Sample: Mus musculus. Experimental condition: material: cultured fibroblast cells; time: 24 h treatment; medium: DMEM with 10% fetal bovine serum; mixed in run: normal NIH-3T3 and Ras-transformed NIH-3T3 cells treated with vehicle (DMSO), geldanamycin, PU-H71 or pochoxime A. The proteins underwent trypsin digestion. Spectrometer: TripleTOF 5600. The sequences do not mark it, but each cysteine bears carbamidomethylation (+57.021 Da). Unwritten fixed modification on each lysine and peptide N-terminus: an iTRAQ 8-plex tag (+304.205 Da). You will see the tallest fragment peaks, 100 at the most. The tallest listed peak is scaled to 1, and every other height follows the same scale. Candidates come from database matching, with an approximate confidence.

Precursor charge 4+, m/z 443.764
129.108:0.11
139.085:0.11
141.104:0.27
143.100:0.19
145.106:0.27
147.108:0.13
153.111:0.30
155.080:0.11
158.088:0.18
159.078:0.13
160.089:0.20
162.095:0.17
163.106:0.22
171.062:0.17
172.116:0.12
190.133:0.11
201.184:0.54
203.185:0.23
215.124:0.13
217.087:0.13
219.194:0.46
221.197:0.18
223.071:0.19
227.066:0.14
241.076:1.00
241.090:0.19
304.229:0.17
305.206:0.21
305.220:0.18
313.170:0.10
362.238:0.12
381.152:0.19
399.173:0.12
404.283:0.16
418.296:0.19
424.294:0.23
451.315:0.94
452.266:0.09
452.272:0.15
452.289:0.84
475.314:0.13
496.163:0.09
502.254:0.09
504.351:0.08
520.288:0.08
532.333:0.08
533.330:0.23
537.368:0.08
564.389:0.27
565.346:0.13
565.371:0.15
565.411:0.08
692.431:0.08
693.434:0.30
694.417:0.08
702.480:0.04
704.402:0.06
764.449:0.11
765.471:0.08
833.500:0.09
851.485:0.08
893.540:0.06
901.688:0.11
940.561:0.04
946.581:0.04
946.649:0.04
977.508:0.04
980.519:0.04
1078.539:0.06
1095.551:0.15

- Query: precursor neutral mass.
  1771.027 Da, i.e. (m/z − 1.00728) × 4.

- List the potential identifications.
  FLQASEDLLK
Reliability: very strong

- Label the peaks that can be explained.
  424.294 is a1 | 451.315 is y1 | 452.272 is y5-H2O^2 | 452.289 is b1 | 537.368 is a2 | 564.389 is y2 | 565.371 is b2 | 693.434 is b3 | 764.449 is b4 | 851.485 is b5 | 980.519 is b6 | 1078.539 is b7-NH3 | 1095.551 is b7

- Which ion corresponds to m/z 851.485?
  The ion at m/z 851.485 is b5, corresponding to the first 5 residues (FLQAS), charge 1+.

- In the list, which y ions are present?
  y1 and y2.